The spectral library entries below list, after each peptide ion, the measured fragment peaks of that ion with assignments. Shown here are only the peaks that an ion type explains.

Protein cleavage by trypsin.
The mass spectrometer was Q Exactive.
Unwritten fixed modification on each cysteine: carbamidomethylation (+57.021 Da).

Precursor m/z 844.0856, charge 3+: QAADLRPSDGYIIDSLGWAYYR
mz=175.119 | int=24 | id=y1+; mz=199.182 | int=7 | id=internal II-CO; mz=200.104 | int=6 | id=b2+; mz=201.124 | int=9 | id=internal SL
mz=227.177 | int=5 | id=internal II; mz=316.152 | int=6 | id=internal IDS; mz=468.734 | int=6 | id=b9-H2O++; mz=501.247 | int=8 | id=y3+
mz=572.288 | int=23 | id=y4+; mz=578.775 | int=23 | id=b11-H2O++; mz=587.782 | int=23 | id=b11++; mz=635.317 | int=21 | id=b12-H2O++
mz=638.335 | int=8 | id=b6-NH3+; mz=644.324 | int=10 | id=b12++; mz=749.373 | int=9 | id=b14-H2O++; mz=758.368 | int=31 | id=y5+
mz=779.883 | int=9 | id=y13-H2O++; mz=815.387 | int=100 | id=y6+; mz=838.094 | int=7 | id=prec-H2O+++; mz=928.466 | int=28 | id=y7+
mz=994.454 | int=10 | id=b10-NH3+; mz=1015.504 | int=43 | id=y8+; mz=1073.054 | int=7 | id=y18++; mz=1130.531 | int=76 | id=y9+
mz=1146.559 | int=7 | id=a11+; mz=1157.544 | int=31 | id=b11-NH3+; mz=1166.084 | int=18 | id=y20++; mz=1174.558 | int=44 | id=b11+
mz=1243.614 | int=46 | id=y10+; mz=1270.611 | int=26 | id=b12-NH3+; mz=1287.638 | int=18 | id=b12+
Reliability: 0.99

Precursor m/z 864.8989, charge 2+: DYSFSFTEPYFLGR
mz=120.081 | int=39 | id=F immonium; mz=136.076 | int=20 | id=Y immonium; mz=175.119 | int=12 | id=y1+; mz=207.113 | int=14 | id=internal SF-CO
mz=232.141 | int=14 | id=y2+; mz=235.108 | int=15 | id=internal SF; mz=251.103 | int=50 | id=a2+; mz=279.098 | int=30 | id=b2+
mz=304.130 | int=7 | id=internal SFS-H2O; mz=318.147 | int=2 | id=internal SFT-H2O; mz=322.142 | int=7 | id=internal SFS; mz=336.157 | int=2 | id=internal SFT
mz=345.227 | int=9 | id=y3+; mz=348.120 | int=41 | id=b3-H2O+; mz=366.131 | int=22 | id=b3+; mz=492.298 | int=7 | id=y4+
mz=495.190 | int=10 | id=b4-H2O+; mz=582.224 | int=3 | id=b5-H2O+; mz=655.358 | int=4 | id=y5+; mz=752.412 | int=100 | id=y6+
mz=830.333 | int=3 | id=b7-H2O+; mz=881.458 | int=31 | id=y7+; mz=982.503 | int=58 | id=y8+; mz=1129.572 | int=45 | id=y9+
mz=1216.604 | int=69 | id=y10+; mz=1363.669 | int=16 | id=y11+; mz=1450.708 | int=13 | id=y12+
Reliability: 0.99

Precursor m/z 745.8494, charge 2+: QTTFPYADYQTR
mz=120.081 | int=32 | id=F immonium; mz=175.120 | int=4 | id=y1+; mz=202.119 | int=6 | id=a2+; mz=212.104 | int=11 | id=b2-H2O+
mz=213.088 | int=3 | id=b2-NH3+; mz=230.115 | int=20 | id=b2+; mz=233.130 | int=7 | id=internal PY-CO; mz=261.125 | int=3 | id=internal PY
mz=276.168 | int=2 | id=y2+; mz=313.152 | int=15 | id=b3-H2O+; mz=314.136 | int=1 | id=b3-NH3+; mz=331.162 | int=6 | id=b3+
mz=404.229 | int=2 | id=y3+; mz=447.191 | int=4 | id=internal PYAD; mz=460.220 | int=7 | id=b4-H2O+; mz=461.209 | int=1 | id=b4-NH3+
mz=507.240 | int=16 | id=y8++; mz=567.290 | int=18 | id=y4+; mz=580.774 | int=2 | id=y9++; mz=682.319 | int=7 | id=y5+
mz=736.847 | int=18 | id=prec-H2O++; mz=753.356 | int=15 | id=y6+; mz=916.418 | int=12 | id=y7+; mz=1013.473 | int=100 | id=y8+
mz=1160.543 | int=14 | id=y9+; mz=1261.588 | int=21 | id=y10+
Reliability: 0.99

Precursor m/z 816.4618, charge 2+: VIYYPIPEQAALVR
mz=136.076 | int=22 | id=Y immonium; mz=175.119 | int=3 | id=y1+; mz=183.150 | int=9 | id=internal PI-CO; mz=185.166 | int=16 | id=a2+
mz=211.145 | int=6 | id=internal PI; mz=213.161 | int=39 | id=b2+; mz=261.124 | int=3 | id=internal YP; mz=277.156 | int=2 | id=internal IY
mz=299.140 | int=13 | id=internal YY-CO; mz=327.136 | int=5 | id=internal YY; mz=376.225 | int=25 | id=b3+; mz=424.189 | int=3 | id=internal YYP
mz=426.203 | int=1 | id=internal PEQA; mz=442.256 | int=16 | id=y8++; mz=511.297 | int=3 | id=a4+; mz=539.292 | int=2 | id=b4+
mz=547.321 | int=2 | id=y10++; mz=628.854 | int=6 | id=y11++; mz=636.344 | int=1 | id=b5+; mz=657.405 | int=4 | id=y6+
mz=786.456 | int=2 | id=y7+; mz=883.505 | int=47 | id=y8+; mz=996.585 | int=4 | id=y9+; mz=1093.642 | int=100 | id=y10+
mz=1256.711 | int=13 | id=y11+; mz=1419.776 | int=11 | id=y12+
Reliability: 0.99

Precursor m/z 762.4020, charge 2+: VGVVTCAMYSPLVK
mz=129.103 | int=15 | id=a2+; mz=130.087 | int=8 | id=y1-NH3+; mz=133.044 | int=5 | id=C(cam) immonium; mz=147.113 | int=16 | id=y1+
mz=157.098 | int=19 | id=b2+; mz=201.125 | int=7 | id=internal VT; mz=211.145 | int=44 | id=internal PL; mz=232.077 | int=5 | id=internal CA
mz=246.183 | int=6 | id=y2+; mz=256.167 | int=100 | id=b3+; mz=262.088 | int=5 | id=internal TC; mz=310.212 | int=8 | id=internal PLV
mz=327.241 | int=24 | id=a4+; mz=333.122 | int=5 | id=internal TCA; mz=355.238 | int=5 | id=b4+; mz=357.215 | int=14 | id=internal GVVT
mz=456.320 | int=70 | id=y4+; mz=543.354 | int=30 | id=y5+; mz=706.415 | int=31 | id=y6+; mz=837.463 | int=35 | id=y7+
mz=908.493 | int=45 | id=y8+; mz=1068.527 | int=62 | id=y9+; mz=1152.546 | int=6 | id=y10-NH3+; mz=1169.573 | int=96 | id=y10+
mz=1268.644 | int=36 | id=y11+
Reliability: 0.99